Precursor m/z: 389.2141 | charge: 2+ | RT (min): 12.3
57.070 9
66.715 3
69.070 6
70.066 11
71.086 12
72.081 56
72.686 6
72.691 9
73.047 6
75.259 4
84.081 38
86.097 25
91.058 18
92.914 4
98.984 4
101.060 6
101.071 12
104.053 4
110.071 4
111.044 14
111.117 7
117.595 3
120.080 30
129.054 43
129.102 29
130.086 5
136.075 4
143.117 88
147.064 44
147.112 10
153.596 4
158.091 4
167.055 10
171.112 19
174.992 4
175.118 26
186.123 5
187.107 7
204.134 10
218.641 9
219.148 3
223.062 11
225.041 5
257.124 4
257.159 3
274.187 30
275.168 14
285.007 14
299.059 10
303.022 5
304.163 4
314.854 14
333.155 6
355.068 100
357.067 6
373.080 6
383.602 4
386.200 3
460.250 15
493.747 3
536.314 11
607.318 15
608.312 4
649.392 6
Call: AVFGQAGK
Probability: 99%
Chemical formula: C35H56N10O10; Calculated monoisotopic mass: 776.4181 Da; Intensity explained: 41%; Bonds covered: 5 of 7; Measured neutral mass: 776.414 Da
Assignments:
72.081 → V immonium
84.081 → K-NH3 immonium
101.071 → Q immonium
120.080 → F immonium
129.102 → y1-H2O
130.086 → y1-NH3
143.117 → a2
147.112 → y1
171.112 → b2
186.123 → y2-H2O
187.107 → y2-NH3
204.134 → y2
257.124 → int. GQA
257.159 → y3-H2O
275.168 → y3
304.163 → y6^2
333.155 → int. FGQ
386.200 → y4-NH3
460.250 → y5
607.318 → y6

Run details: Sampled organism(s): Nitrospira moscoviensis. The sample: run type: fraction series; strain: M-1; genome: NZ_CP011801.1; material: cells; medium: NOB mineral salts medium with nitrite; setting: membrane bioreactor, steady state; extract: soluble protein fraction, high pH reversed-phase fractionated; fraction: high pH fraction 8. The protein sample was treated with trypsin for digestion. Run on Q Exactive.